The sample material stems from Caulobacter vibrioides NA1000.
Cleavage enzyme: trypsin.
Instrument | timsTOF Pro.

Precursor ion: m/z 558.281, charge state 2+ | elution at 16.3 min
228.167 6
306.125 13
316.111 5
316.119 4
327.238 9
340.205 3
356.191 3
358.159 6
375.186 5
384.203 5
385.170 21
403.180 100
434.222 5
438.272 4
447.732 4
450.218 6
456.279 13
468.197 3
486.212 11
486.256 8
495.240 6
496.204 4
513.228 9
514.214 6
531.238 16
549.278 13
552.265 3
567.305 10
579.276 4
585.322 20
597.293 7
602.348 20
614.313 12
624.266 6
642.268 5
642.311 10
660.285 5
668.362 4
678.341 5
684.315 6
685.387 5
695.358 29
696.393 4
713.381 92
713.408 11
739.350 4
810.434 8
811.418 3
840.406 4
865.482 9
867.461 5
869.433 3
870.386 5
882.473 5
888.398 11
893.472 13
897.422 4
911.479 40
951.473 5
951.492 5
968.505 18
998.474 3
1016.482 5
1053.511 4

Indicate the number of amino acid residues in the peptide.
Number of residues: 10.

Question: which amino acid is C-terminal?
Glutamate, written E.

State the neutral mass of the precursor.
Take the m/z, subtract 1.00728, multiply what remains by 2, and you get 1114.547 Da.

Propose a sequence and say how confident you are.
VKVEEQPTGE
Confidence in the match: firm, 99%

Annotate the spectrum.
- 228.167: b2
- 306.125: y3
- 327.238: b3
- 358.159: internal VEE
- 385.170: y4-H2O
- 403.180: y4
- 438.272: b4-H2O
- 447.732: b8-NH3++
- 456.279: b4
- 486.256: internal KVEE
- 513.228: y5-H2O
- 514.214: y5-NH3
- 531.238: y5
- 549.278: precursor-H2O++
- 567.305: b5-H2O
- 585.322: b5
- 642.268: y6-H2O
- 660.285: y6
- 685.387: a6
- 713.381: b6
- 810.434: b7
- 870.386: y8-H2O
- 888.398: y8
- 893.472: b8-H2O
- 911.479: b8
- 951.473: b9-NH3
- 968.505: b9
- 998.474: y9-H2O
- 1016.482: y9

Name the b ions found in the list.
b2, b3, b4, b5, b6, b7, b8 and b9.